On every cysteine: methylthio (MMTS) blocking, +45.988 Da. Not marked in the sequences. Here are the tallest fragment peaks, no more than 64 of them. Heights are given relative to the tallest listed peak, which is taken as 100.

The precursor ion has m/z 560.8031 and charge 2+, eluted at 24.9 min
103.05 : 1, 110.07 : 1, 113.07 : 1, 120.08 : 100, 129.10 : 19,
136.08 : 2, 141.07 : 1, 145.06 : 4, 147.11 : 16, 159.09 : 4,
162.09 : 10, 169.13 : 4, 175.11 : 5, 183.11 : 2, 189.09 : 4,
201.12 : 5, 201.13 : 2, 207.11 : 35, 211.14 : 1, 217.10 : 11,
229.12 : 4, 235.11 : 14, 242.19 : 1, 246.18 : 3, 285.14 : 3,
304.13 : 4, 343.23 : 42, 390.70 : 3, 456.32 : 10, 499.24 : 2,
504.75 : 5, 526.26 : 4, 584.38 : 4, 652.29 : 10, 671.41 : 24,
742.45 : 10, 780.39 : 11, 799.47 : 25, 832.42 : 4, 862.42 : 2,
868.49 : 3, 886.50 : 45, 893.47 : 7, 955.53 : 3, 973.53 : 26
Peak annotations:
  120.08 Imm-F
  145.06 internal SG
  207.11 a2+
  211.14 internal LP
  217.10 b2-H2O+
  235.11 b2+
  246.18 y2+
  304.13 b3-H2O+
  343.23 y3+
  456.32 y4+
  584.38 y5+
  671.41 y6+
  742.45 y7+
  799.47 y8+
  868.49 y9-H2O+
  886.50 y9+
  955.53 y10-H2O+
  973.53 y10+
Top candidate: FSSGASQLPVK
Assignment confidence: 0.99
Modified residues: none
Molecular formula: C50H81N13O16
Monoisotopic mass: 1119.5924 Da
Bond coverage: 9 of 10
Order not fixed by the main ion series: V10-K11

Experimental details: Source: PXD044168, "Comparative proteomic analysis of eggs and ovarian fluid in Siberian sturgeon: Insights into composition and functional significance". The sample derives from Acipenser baerii. The digest was prepared with trypsin. Mass spectrometer used: Orbitrap Exploris 480.